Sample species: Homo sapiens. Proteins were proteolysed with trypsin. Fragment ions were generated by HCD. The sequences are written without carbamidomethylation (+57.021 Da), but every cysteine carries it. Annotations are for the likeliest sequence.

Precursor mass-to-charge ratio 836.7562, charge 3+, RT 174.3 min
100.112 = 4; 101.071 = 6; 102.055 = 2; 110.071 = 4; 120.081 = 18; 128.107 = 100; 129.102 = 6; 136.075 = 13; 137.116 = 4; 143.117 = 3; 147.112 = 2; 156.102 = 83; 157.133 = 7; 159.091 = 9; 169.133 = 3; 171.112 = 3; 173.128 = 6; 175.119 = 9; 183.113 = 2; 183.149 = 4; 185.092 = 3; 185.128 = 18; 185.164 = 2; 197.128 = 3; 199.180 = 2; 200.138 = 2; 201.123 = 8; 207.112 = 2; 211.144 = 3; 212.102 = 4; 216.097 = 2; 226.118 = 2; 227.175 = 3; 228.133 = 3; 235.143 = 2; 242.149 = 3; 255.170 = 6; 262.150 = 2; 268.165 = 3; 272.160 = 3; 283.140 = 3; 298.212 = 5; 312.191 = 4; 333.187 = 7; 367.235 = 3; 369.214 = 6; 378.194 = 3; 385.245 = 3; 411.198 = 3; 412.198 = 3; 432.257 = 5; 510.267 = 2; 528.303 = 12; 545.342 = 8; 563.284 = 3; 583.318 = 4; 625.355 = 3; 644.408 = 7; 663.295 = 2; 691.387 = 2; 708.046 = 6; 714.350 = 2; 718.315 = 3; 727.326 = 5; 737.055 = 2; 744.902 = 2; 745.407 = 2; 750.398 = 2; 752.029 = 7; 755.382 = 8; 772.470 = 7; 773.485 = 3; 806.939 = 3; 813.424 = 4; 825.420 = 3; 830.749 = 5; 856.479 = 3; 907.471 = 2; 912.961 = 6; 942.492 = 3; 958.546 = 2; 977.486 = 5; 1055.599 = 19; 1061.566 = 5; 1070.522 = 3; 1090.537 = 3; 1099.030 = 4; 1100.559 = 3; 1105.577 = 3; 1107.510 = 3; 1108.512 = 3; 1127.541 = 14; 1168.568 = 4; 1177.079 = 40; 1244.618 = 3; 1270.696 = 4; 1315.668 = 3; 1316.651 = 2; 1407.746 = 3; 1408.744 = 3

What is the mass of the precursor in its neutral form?
From (m/z − 1.00728) × 3 we get 2507.247 Da.

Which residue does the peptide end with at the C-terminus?
Arginine, R.

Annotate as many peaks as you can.
- 175.119: y1
- 262.150: y2
- 333.187: y3
- 432.257: y4
- 545.342: y5
- 644.408: y6
- 772.470: y7
- 958.546: y8
- 1055.599: y9
- 528.303: y9(2+)
- 1270.696: y11
- 1407.746: y12
- 912.961: y15(2+)
- 977.486: y16(2+)
- 1070.522: y17(2+)
- 1099.030: y18(2+)
- 1127.541: y19(2+)
- 752.029: y19(3+)
- 1177.079: y20(2+)
- 156.102: b1
- 255.170: b2
- 312.191: b3
- 369.214: b4
- 663.295: b11(2+)
- 727.326: b12(2+)
- 1168.568: y20-NH3(2+)
- 128.107: a1
- 227.175: a2
- 830.749: prec-H2O(3+)
- 143.117: internal VA-CO
- 171.112: internal VA
- 200.138: internal QV-CO
- 216.097: internal SQ
- 226.118: internal QP
- 228.133: internal QV
- 412.198: internal QPW
- 101.071: Q immonium
- 102.055: E immonium
- 110.071: H immonium
- 159.091: W immonium
- 1408.744: y12 iso1

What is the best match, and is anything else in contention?
[+42.0106]-IVGGWECEKHSQPWQVLVASR [0.99]